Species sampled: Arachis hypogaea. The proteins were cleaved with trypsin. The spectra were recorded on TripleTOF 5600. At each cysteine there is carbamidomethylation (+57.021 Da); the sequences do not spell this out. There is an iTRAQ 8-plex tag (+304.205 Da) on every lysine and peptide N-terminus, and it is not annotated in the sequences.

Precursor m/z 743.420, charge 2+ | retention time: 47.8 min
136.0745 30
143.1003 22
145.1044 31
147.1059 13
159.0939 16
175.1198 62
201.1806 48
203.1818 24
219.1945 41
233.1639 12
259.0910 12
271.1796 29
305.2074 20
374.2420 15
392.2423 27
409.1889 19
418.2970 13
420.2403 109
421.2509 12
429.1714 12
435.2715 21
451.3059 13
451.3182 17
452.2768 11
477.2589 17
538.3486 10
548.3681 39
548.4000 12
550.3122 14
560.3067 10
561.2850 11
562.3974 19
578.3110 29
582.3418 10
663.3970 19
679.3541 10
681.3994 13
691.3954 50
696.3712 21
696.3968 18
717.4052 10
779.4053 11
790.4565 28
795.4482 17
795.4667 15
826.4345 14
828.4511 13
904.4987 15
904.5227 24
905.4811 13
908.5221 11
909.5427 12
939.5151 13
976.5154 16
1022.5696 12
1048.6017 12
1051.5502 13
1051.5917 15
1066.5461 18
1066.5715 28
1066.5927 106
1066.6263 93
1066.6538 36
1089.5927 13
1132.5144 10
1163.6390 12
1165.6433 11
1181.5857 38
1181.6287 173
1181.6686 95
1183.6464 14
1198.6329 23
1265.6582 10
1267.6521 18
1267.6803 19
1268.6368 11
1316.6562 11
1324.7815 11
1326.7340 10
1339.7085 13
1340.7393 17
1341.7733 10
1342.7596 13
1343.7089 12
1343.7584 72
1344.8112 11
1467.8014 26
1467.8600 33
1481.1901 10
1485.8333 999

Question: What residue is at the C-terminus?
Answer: R (arginine).

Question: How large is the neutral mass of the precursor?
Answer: It comes to 1484.825 Da, via (m/z − 1.00728) × 2.

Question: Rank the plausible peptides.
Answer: DGTLVNFFLR
Probability correct: 0.99

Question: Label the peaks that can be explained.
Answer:
ion	m/z
y(1)	175.1198
y(3)	435.2715
y(4)	582.3418
y(5)	696.3712
y(6)	795.4482
y(7)	908.5221
y(9)	1066.5927
b(1)	420.2403
b(2)	477.2589
b(3)	578.3110
b(4)	691.3954
b(5)	790.4565
b(6)	904.4987
b(7)	1051.5917
b(8)	1198.6329
y(2)-NH3	271.1796
y(5)-NH3	679.3541
y(9)-H2O	1048.6017
b(3)-H2O	560.3067
b(8)-NH3	1181.6287
a(1)	392.2423
a(3)	550.3122
a(4)	663.3970
precursor	1485.8333
internal NFF	409.1889

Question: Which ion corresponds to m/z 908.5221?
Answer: Ion y(7) is the peak at m/z 908.5221: the last 7 residues (LVNFFLR), charge 1+.

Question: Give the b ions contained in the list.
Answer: b1, b2, b3, b4, b5, b6, b7 and b8.

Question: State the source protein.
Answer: UDP-N-acetylglucosamine--dolichyl-phosphate N-acetylglucosaminephosphotransferase (Ahy_A03g015517, A0A445E0S2), residues 393 to 402 (not unique: other genes encoding it, 1).

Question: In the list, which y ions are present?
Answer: y1, y3, y4, y5, y6, y7 and y9.